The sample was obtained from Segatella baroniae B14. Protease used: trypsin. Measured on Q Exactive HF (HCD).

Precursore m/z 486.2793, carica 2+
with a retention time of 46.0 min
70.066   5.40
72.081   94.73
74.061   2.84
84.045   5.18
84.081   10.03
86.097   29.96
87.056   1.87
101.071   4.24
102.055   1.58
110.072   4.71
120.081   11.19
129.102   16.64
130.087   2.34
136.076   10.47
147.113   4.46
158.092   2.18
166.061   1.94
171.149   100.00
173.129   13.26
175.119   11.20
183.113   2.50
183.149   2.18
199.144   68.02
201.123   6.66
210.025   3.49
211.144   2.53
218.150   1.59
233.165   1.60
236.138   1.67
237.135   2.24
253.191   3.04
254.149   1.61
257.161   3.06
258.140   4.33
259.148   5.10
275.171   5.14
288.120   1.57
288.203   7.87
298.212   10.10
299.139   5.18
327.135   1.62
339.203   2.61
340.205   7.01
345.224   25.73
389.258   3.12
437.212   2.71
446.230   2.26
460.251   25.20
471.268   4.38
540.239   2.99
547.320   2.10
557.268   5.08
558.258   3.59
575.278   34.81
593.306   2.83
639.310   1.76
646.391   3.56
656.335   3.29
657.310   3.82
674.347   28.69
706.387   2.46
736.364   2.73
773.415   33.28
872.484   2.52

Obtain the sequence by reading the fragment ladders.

The neutral mass is 970.544 Da for the 2+ precursor at m/z 486.2793.

y ions read from the C-terminal end; the starting point is water plus a proton (19.018):
y1 175.119: +156.101 = R
y2 288.203: +113.084 = L/I
y3 345.224: +57.021 = G
y4 460.251: +115.027 = D
y5 575.278: +115.027 = a gap consistent with D
y6 674.347: +99.069 = V
y7 773.415: +99.068 = V
y8 872.484: +99.069 = V
MH+ exceeds the last y ion by 99.07, corresponding to V

b series, N-terminal residue first, counted from a proton (1.007):
b2 199.144: +198.137 = a gap consistent with V + V
b3 298.212: +99.068 = V

These singly charged ions give only part of the sequence: VVVV<gap 115.027>DGLR. I and L are not distinguished.

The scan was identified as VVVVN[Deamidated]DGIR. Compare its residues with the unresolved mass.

115.027 Da is N[Deamidated], whose residues add up to 115.027.
The peptide's calculated mass is 970.545 Da.

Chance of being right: 99%
Marked peaks:
a2 171.149
immonium V 72.081
b2 199.144
y5 575.278
y7 773.415
immonium L/I 86.097
y6 674.347
y3 345.224
y4 460.251
y1 175.119
b3 298.212
y2 288.203
y5-H2O 557.268
y6-H2O 656.335
y8 872.484
y1-NH3 158.092